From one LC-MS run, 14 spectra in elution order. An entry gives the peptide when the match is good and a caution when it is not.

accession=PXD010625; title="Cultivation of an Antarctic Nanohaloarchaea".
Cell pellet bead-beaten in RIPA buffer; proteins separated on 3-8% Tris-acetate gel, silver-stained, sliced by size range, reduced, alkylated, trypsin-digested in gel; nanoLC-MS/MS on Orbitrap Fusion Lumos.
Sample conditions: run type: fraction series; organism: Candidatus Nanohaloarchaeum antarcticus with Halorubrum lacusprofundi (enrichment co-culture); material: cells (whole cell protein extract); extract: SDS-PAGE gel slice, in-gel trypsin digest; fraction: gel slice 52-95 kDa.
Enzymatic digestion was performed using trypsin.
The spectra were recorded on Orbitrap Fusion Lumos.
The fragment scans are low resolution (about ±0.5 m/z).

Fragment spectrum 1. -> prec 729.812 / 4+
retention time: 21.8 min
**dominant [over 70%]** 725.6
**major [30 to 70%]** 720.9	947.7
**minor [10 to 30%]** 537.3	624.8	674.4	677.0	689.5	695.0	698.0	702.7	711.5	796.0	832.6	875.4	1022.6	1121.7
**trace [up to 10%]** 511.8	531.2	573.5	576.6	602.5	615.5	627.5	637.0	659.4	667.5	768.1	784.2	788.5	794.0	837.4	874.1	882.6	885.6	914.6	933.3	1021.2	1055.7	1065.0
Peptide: SRDGDTVSRDDENSETEFSNHSTSSR at M+1
Certainty: firm
PTMs: none; Calculated monoisotopic mass: 2914.2197 Da; Explained intensity: 39%; Cleavages seen: 10 of 25; Measured neutral mass: 2915.219 Da (M+1 peak)
Peak labels:
* 511.8 = y9++
* 531.2 = b5
* 537.3 = y5
* 576.6 = y10++
* 667.5 = b12++
* 674.4 = y6
* 768.1 = b14++
* 788.5 = y7
* 796.0 = y21+++
* 832.6 = b15++
* 874.1 = b16-H2O++
* 875.4 = y8
* 947.7 = b17++
* 1021.2 = b18++
* 1022.6 = y9
* 1055.7 = b19-H2O++
* 1121.7 = b20++

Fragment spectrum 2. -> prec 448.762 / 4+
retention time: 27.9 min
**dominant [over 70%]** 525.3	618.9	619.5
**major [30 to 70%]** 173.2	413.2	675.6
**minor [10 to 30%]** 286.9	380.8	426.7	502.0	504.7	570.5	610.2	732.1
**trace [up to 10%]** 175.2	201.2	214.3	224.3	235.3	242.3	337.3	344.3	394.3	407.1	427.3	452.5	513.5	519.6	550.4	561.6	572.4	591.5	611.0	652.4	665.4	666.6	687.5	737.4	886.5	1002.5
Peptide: TVQIIPHVTDDIKRR at M+1
Certainty: firm
PTMs: none; Calculated monoisotopic mass: 1790.0163 Da; Explained intensity: 53%; Cleavages seen: 10 of 14; Measured neutral mass: 1791.019 Da (M+1 peak)
Peak labels:
* 173.2 = a2
* 175.2 = y1
* 201.2 = b2
* 286.9 = y4++
* 344.3 = y5++
* 380.8 = y9+++
* 413.2 = y10+++
* 452.5 = y7++
* 502.0 = y8++
* 570.5 = y9++
* 572.4 = y4
* 618.9 = y10++
* 652.4 = b6
* 675.6 = y11++
* 687.5 = y5
* 732.1 = y12++
* 886.5 = y7-NH3
* 1002.5 = y8

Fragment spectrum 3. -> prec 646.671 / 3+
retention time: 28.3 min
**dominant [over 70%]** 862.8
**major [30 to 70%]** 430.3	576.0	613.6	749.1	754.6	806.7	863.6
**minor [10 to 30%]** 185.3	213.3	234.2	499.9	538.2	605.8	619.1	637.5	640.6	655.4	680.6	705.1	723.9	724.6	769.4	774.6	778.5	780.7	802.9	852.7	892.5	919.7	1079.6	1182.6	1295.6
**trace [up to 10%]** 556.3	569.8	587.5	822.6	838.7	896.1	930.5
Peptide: VLLDHADELERTDPVSK at M+1
Certainty: firm
PTMs: none; Calculated monoisotopic mass: 1935.9902 Da; Explained intensity: 68%; Cleavages seen: 10 of 16; Measured neutral mass: 1936.991 Da (M+1 peak)
Peak labels:
* 185.3 = a2
* 213.3 = b2
* 234.2 = y2
* 430.3 = y4
* 499.9 = y13+++
* 538.2 = y14+++
* 569.8 = y15-H2O+++
* 576.0 = y15+++
* 587.5 = y10++
* 613.6 = y16+++
* 637.5 = b11-H2O++
* 640.6 = precursor-H2O+++
* 680.6 = y12++
* 749.1 = y13++
* 754.6 = b13++
* 802.9 = b14++
* 806.7 = y14++
* 852.7 = b15++
* 862.8 = y15++
* 896.1 = b16++
* 919.7 = y16++

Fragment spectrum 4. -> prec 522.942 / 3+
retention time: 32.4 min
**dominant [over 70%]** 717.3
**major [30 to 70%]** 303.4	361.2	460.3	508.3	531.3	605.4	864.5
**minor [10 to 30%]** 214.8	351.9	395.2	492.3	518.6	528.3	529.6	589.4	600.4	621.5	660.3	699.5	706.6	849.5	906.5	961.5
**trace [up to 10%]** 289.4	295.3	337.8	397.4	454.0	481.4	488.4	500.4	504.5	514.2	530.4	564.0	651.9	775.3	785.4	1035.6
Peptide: SGHLLPPFGEAVGER at M+1
Certainty: firm
PTMs: none; Calculated monoisotopic mass: 1564.7998 Da; Explained intensity: 71%; Cleavages seen: 9 of 14; Measured neutral mass: 1565.804 Da (M+1 peak)
Peak labels:
* 303.4 = b6++
* 351.9 = b7++
* 361.2 = y3
* 395.2 = b4
* 454.0 = b9++
* 460.3 = y4
* 481.4 = y9++
* 508.3 = b5
* 518.6 = b10++
* 529.6 = y10++
* 531.3 = y5
* 605.4 = b6
* 660.3 = y6
* 717.3 = y7
* 849.5 = b8
* 864.5 = y8
* 906.5 = b9
* 961.5 = y9
* 1035.6 = b10

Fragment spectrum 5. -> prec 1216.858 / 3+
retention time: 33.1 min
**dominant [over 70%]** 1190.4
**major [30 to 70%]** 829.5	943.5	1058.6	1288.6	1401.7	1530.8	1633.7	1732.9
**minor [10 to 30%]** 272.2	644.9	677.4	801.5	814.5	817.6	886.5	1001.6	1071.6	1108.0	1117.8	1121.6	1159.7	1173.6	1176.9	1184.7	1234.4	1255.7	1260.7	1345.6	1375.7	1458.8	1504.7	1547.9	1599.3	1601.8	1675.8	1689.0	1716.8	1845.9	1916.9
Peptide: TADDDRVID[+57.0215]TTDEEVAEDAEIDTEEHEFEPR
Certainty: tentative
Close rivals: TADDDRVIDTTD[+57.0215]EEVAEDAEIDTEEHEFEPR (speculative); TAD[+57.0215]DDRVIDTTDEEVAEDAEIDTEEHEFEPR (speculative); TADDD[+57.0215]RVIDTTDEEVAEDAEIDTEEHEFEPR (speculative)
Measured neutral mass: 3647.552 Da
Peak labels for the first candidate:
* 272.2 = y2
* 644.9 = y10++
* 677.4 = y5
* 801.5 = y13++
* 814.5 = y6
* 817.6 = b14++
* 886.5 = b8
* 943.5 = y7
* 1058.6 = b9
* 1159.7 = b10
* 1173.6 = y9
* 1260.7 = b11
* 1288.6 = y10
* 1375.7 = b12
* 1401.7 = y11
* 1504.7 = b13
* 1530.8 = y12
* 1601.8 = y13
* 1633.7 = b14
* 1716.8 = y14
* 1732.9 = b15
* 1845.9 = y15
* 1916.9 = y16

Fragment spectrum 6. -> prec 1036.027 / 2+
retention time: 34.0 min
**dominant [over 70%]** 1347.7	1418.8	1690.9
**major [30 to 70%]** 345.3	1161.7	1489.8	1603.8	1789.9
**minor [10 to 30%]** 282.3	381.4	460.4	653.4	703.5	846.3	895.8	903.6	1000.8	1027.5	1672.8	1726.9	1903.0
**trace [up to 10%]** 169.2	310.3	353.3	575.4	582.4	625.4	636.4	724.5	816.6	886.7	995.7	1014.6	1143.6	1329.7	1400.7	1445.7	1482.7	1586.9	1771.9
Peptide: no confident match
Measured neutral mass: 2070.039 Da

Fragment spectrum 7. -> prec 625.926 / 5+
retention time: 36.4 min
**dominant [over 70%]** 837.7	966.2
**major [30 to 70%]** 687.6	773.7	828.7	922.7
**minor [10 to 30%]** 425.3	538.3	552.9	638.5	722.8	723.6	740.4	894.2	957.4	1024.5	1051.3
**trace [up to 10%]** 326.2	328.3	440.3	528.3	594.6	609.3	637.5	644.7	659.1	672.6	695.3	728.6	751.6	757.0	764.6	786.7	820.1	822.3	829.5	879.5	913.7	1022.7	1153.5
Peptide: SDPVEVIVGGAGLSGIQTAGEIAEYRDKHR at M+1
Certainty: good
PTMs: none; Calculated monoisotopic mass: 3123.5949 Da; Explained intensity: 70%; Cleavages seen: 14 of 29; Measured neutral mass: 3124.594 Da (M+1 peak)
Peak labels:
* 440.3 = y3
* 528.3 = b5
* 594.6 = y9++
* 609.3 = b6-H2O
* 644.7 = y17+++
* 659.1 = y10++
* 687.6 = y11++
* 722.8 = y12++
* 740.4 = b7
* 773.7 = y13++
* 837.7 = y14++
* 894.2 = y15++
* 913.7 = y16-H2O++
* 922.7 = y16++
* 957.4 = y17-H2O++ or y17-NH3++
* 966.2 = y17++
* 1022.7 = y18++
* 1024.5 = b11
* 1051.3 = y19++

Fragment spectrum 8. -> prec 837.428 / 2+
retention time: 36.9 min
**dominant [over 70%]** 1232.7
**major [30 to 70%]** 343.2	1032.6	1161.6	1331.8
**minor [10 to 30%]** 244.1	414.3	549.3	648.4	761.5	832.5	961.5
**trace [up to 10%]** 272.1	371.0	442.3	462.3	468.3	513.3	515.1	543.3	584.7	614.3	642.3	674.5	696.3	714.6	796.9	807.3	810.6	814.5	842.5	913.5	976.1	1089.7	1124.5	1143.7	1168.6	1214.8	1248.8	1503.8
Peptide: VAD[+57.0215]VAEAEALVSWTR
Certainty: tentative
Close rivals: [+57.0215]-VADVAEAEALVSWTR (speculative)
Measured neutral mass: 1672.841 Da
Peak labels for the first candidate:
* 343.2 = b3
* 414.3 = a4
* 442.3 = b4
* 462.3 = y3
* 513.3 = b5
* 549.3 = y4
* 614.3 = a6
* 642.3 = b6
* 648.4 = y5
* 761.5 = y6
* 832.5 = y7
* 842.5 = b8
* 913.5 = b9
* 961.5 = y8
* 1032.6 = y9
* 1143.7 = y10-H2O
* 1161.6 = y10
* 1214.8 = y11-H2O
* 1232.7 = y11
* 1331.8 = y12
* 1503.8 = y13

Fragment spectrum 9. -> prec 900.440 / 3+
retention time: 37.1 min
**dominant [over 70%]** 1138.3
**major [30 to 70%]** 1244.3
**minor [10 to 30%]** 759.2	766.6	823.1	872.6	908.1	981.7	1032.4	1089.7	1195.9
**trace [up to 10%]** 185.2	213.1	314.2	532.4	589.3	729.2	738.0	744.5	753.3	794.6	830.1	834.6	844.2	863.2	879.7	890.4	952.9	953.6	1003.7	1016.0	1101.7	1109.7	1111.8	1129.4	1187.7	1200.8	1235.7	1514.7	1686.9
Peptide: LVPDPDTFAVLPWRSDGED[+57.0215]GSAAAR
Certainty: speculative
Close rivals: LVPDPDTFAVLPWRSDGE[+57.0215]DGSAAAR (speculative)
Measured neutral mass: 2698.298 Da
Peak labels for the first candidate:
* 185.2 = a2
* 213.1 = b2
* 532.4 = y6
* 759.2 = y21+++
* 766.6 = y14++
* 823.1 = y15++
* 830.1 = y23+++
* 872.6 = y16++
* 890.4 = y9
* 908.1 = y17++
* 981.7 = y18++
* 1032.4 = y19++
* 1089.7 = y20++
* 1138.3 = y21++
* 1195.9 = y22++
* 1244.3 = y23++
* 1514.7 = y14-NH3

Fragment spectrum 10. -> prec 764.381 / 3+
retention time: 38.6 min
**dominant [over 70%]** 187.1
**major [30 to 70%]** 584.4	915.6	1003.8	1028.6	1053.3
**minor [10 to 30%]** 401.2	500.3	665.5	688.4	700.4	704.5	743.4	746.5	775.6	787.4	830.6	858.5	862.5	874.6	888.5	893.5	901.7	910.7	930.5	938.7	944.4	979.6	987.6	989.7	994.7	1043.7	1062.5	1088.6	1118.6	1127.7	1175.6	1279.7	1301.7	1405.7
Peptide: no confident match
Measured neutral mass: 2290.121 Da

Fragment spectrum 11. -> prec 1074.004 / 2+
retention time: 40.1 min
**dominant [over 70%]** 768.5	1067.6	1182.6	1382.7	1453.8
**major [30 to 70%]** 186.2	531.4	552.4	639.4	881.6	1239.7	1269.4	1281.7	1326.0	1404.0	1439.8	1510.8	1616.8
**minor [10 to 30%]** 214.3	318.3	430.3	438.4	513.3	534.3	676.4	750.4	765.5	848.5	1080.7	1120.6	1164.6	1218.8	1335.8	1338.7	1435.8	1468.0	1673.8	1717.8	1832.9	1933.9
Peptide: [+57.0215]-GVTDTYATVDWIESNFGSK
Certainty: speculative
Close rivals: GVTD[+57.0215]TYATVDWIESNFGSK (speculative)
Measured neutral mass: 2145.993 Da
Peak labels for the first candidate:
* 186.2 = a2
* 214.3 = b2
* 430.3 = b4
* 438.4 = y4
* 513.3 = b5-H2O
* 531.4 = b5
* 534.3 = y9++ or y5-H2O
* 552.4 = y5
* 639.4 = y6
* 676.4 = b6-H2O
* 750.4 = y7-H2O
* 765.5 = b7
* 768.5 = y7
* 848.5 = b8-H2O
* 881.6 = y8
* 1067.6 = y9
* 1080.7 = b10
* 1164.6 = y10-H2O
* 1182.6 = y10
* 1281.7 = y11
* 1382.7 = y12
* 1435.8 = y13-H2O
* 1453.8 = y13
* 1616.8 = y14
* 1717.8 = y15
* 1832.9 = y16
* 1933.9 = y17

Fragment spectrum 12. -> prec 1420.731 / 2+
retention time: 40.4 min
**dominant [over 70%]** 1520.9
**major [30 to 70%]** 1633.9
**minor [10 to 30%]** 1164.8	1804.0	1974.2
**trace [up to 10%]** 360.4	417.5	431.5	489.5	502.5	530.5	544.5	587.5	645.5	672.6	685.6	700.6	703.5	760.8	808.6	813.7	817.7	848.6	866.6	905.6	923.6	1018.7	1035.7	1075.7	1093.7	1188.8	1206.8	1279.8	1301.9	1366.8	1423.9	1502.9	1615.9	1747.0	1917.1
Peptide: IYTEPVYGLGILPGSDEGGIYTLNAAR at M+1
Certainty: firm
PTMs: none; Calculated monoisotopic mass: 2838.4440 Da; Explained intensity: 91%; Cleavages seen: 15 of 26; Measured neutral mass: 2839.447 Da (M+1 peak)
Peak labels:
* 360.4 = b3-H2O
* 489.5 = b4-H2O
* 544.5 = y5
* 587.5 = b5-NH3
* 645.5 = y6
* 685.6 = b6-H2O
* 703.5 = b6
* 808.6 = y7
* 848.6 = b7-H2O
* 866.6 = b7
* 905.6 = b8-H2O
* 923.6 = b8
* 1035.7 = y10
* 1075.7 = b10-H2O
* 1093.7 = b10
* 1164.8 = y11
* 1188.8 = b11-H2O
* 1206.8 = b11
* 1279.8 = y12
* 1301.9 = b12-H2O
* 1366.8 = y13
* 1423.9 = y14
* 1502.9 = y15-H2O
* 1520.9 = y15
* 1615.9 = y16-H2O
* 1633.9 = y16
* 1747.0 = y17
* 1804.0 = y18
* 1917.1 = y19
* 1974.2 = y20

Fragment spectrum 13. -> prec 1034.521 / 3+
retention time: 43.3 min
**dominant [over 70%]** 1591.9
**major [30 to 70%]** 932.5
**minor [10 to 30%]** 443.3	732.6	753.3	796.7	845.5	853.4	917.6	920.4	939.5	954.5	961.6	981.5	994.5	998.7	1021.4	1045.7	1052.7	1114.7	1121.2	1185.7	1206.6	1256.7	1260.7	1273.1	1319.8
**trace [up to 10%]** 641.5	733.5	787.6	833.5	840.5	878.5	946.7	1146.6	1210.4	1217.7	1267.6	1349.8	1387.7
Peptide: LITDIFEFC[+57.0215]AGEIPSFNTISISGYHIR at M+1
Certainty: firm
PTMs: carbamidomethylation on C9; Calculated monoisotopic mass: 3099.5376 Da; Explained intensity: 51%; Cleavages seen: 11 of 26; Measured neutral mass: 3100.541 Da (M+1 peak)
Peak labels:
* 443.3 = b4
* 787.6 = y14-H2O++
* 796.7 = y14++
* 845.5 = y7
* 853.4 = y15++
* 917.6 = y16++
* 932.5 = y8
* 961.6 = b8-H2O
* 981.5 = y18++
* 1045.7 = y9
* 1052.7 = y19-H2O++
* 1146.6 = y10
* 1260.7 = y11
* 1267.6 = b11
* 1273.1 = y22++
* 1591.9 = y14

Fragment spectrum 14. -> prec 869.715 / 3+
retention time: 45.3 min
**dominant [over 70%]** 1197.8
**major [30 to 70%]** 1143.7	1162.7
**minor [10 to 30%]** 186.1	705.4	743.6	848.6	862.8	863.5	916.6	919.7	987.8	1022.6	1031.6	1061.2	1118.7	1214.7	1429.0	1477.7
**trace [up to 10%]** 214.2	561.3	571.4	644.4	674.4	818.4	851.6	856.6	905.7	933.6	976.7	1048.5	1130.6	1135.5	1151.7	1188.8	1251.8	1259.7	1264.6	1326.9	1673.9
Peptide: NVASDFYDALDDEVDELLEDAAR + a sodium ion in place of a proton (+21.982 Da) (site open)
Certainty: good
Measured neutral mass: 2606.123 Da
Peak labels:
* 186.1 = a2
* 214.2 = b2
* 561.3 = y5
* 674.4 = y6
* 905.7 = y16++
* 916.6 = y8
* 987.8 = y17++
* 1031.6 = y9
* 1061.2 = y18++
* 1118.7 = y19++
* 1130.6 = y10
* 1188.8 = y21-H2O++
* 1197.8 = y21++
* 1259.7 = y11
* 1477.7 = b13
* 1673.9 = y15